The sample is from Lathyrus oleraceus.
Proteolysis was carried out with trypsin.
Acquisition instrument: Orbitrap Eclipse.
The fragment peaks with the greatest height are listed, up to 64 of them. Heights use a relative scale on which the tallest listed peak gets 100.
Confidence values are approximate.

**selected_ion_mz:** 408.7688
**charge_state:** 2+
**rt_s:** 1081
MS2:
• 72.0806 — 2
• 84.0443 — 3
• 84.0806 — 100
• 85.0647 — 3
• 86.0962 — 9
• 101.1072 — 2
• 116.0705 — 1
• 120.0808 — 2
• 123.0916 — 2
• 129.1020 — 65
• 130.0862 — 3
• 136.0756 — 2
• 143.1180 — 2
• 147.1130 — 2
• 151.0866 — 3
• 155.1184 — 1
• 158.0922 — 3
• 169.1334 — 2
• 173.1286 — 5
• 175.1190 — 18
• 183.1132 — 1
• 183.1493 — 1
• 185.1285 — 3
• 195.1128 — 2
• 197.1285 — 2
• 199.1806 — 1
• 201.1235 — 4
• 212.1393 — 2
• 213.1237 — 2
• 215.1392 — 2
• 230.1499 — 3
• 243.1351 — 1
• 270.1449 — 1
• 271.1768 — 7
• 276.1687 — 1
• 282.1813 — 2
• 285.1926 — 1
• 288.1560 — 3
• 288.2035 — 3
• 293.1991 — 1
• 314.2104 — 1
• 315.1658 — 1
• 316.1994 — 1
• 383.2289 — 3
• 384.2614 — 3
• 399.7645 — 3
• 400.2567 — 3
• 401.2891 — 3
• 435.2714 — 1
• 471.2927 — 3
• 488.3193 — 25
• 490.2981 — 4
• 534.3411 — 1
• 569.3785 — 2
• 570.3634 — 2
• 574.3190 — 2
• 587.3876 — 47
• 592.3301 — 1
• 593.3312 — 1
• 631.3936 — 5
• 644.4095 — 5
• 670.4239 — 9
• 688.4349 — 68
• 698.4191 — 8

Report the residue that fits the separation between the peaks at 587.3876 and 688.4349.
A gap of 101.0473 fits threonine (T), residue mass 101.0477.

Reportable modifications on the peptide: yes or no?
Modifications to report: none.

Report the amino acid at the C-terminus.
Residue: arginine (R).

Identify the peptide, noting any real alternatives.
KTVSLLR - 0.99

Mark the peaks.
84.0806 K-NH3 immonium, 688.4349 y6, 587.3876 y5, 488.3193 y4, 175.1190 y1, 86.0962 L/I immonium, 670.4239 y6-H2O, 271.1768 y2-NH3, 173.1286 internal TV-CO, 201.1235 internal TV, 400.2567 prec-NH3^2+, 399.7645 prec-H2O^2+, 158.0922 y1-NH3, 471.2927 y4-NH3, 401.2891 y3, 230.1499 b2, 288.2035 y2, 384.2614 y3-NH3, 288.1560 internal TVS, 101.1072 a1, 72.0806 V immonium, 212.1393 b2-H2O, 569.3785 y5-H2O, 213.1237 b2-NH3, 570.3634 y5-NH3, 183.1132 internal TV-H2O, 270.1449 internal TVS-H2O, 285.1926 y5-H2O^2+, 314.2104 internal SLL

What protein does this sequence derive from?
Inactive ATP-dependent zinc metalloprotease FTSHI 1 (KIW84_070709, A0A9D4VH19, Pisum sativum), residues 840 to 846 (other genes whose proteins hold it: 1).

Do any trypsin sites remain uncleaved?
The missed-cleavage count is 1, with no cut after K1.

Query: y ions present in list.
y1, y2, y3, y4, y5 and y6.

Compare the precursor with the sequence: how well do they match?
The error is +0.2 ppm relative to the theoretical m/z of 408.7687.